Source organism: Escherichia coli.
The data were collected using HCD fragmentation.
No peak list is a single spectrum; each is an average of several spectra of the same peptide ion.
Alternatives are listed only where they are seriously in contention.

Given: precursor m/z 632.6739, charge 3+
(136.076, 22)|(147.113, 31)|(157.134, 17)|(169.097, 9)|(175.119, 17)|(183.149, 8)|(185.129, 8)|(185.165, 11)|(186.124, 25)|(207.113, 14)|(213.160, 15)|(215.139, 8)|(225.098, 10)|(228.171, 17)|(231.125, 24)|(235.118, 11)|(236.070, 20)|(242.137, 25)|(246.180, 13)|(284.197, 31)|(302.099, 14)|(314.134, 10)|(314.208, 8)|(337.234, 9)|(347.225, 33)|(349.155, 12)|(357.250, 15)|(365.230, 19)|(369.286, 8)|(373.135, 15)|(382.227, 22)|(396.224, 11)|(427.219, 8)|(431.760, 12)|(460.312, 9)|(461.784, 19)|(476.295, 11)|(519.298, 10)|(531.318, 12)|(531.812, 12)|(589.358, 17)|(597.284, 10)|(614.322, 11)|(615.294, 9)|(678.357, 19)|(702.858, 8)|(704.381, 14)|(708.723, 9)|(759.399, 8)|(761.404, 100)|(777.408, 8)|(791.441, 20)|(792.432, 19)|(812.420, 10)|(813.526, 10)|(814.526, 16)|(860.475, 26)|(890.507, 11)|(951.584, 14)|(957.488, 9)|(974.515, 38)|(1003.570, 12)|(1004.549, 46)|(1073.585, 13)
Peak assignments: 147.113 (y1+) | 228.171 (b2+) | 246.180 (y2+) | 302.099 (GDE internal) | 314.134 (PSE internal) | 337.234 (a3+) | 347.225 (y3+) | 365.230 (b3+) | 396.224 (b7++) | 427.219 (PSEI internal) | 678.357 (b6+) | 702.858 (b13++) | 791.441 (b7+) | 792.432 (b7+ M+1) | 890.507 (b8+) | 1004.549 (b9+)
Candidate: VKHPSEIVNVGDEI[Dioxidation]TVK
ID confidence: 99%
Monoisotopic mass: 1895.0000 Da; Matched intensity: 27%; Bonds covered: 10 of 16; Order not fixed by the main ion series: V1-K2, P4-E6, V10-E13